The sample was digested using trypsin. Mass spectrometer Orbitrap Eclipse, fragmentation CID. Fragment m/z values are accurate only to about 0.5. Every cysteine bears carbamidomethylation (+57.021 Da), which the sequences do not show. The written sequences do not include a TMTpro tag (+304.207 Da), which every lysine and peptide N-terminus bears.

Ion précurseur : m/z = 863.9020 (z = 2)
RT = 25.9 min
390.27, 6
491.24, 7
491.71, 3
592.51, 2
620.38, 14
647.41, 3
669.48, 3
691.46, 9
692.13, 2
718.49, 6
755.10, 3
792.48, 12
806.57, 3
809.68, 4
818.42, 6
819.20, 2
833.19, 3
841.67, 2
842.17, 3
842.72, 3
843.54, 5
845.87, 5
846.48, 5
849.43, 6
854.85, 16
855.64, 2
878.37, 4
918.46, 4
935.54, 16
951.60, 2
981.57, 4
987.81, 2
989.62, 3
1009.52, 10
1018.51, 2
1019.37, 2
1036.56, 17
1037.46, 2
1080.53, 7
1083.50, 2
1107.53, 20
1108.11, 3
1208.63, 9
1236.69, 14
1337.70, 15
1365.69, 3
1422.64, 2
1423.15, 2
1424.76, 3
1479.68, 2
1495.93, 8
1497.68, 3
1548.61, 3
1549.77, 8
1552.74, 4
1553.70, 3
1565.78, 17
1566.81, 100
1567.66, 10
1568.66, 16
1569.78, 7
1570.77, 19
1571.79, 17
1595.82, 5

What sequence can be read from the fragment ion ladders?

The precursor ion at m/z 863.9020 carries charge 2+, so its neutral mass is 1725.789 Da.

Starting from water plus a proton (19.018), the y series reads from the C-terminus:
y? 390.27: +371.25 = a gap (residues unknown)
y? 647.41: +257.14 = tentatively A + W, or C(+57.02) + P, or E + Q, or R + T, order unknown
y? 718.49: +71.08 = A
y? 878.37: +159.88 = C(+57.02)
y? 935.54: +57.17 = G
y? 1036.56: +101.02 = T
y? 1107.53: +70.97 = A
y? 1236.69: +129.16 = E
y? 1365.69: +129.00 = E
From the last y ion to the intact peptide (MH+): 361.11 = G with the terminal +304.21

From a start of one proton (1.007), the b ions read from the N-terminal end:
b? 491.24: +490.23 = tentatively W, or A + D, or E + G, or S + V, after taking off the terminal +304.21, order unknown
b? 620.38: +129.14 = E
b? 691.46: +71.08 = A
b? 792.48: +101.02 = T
b? 849.43: +56.95 = G
b? 1009.52: +160.09 = C(+57.02)
b? 1080.53: +71.01 = A
b? 1208.63: +128.10 = Q
b? 1337.70: +129.07 = E
b? 1424.76: +87.06 = S
b? 1552.74: +127.98 = Q
The gap from the last b ion to the whole peptide (MH+, less water) is 156.05, which corresponds to R

The matched peptide reads GEEATGCAQESQR and has a calculated mass of 1725.791 Da.

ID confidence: 99%
Annotation: {"y3": 390.27, "b2": 491.24, "a3": 592.51, "b3": 620.38, "y5": 647.41, "b4": 691.46, "y6": 718.49, "b5": 792.48, "b6": 849.43, "precursor-H2O²⁺": 854.85, "y7": 878.37, "y8-NH3": 918.46, "y8": 935.54, "a7": 981.57, "b7": 1009.52, "y9-H2O": 1018.51, "y9": 1036.56, "y9 M+1": 1037.46, "b8": 1080.53, "y10": 1107.53, "b9": 1208.63, "y11": 1236.69, "b10": 1337.70, "y12": 1365.69, "b11": 1424.76, "b12": 1552.74, "b12 M+1": 1553.70}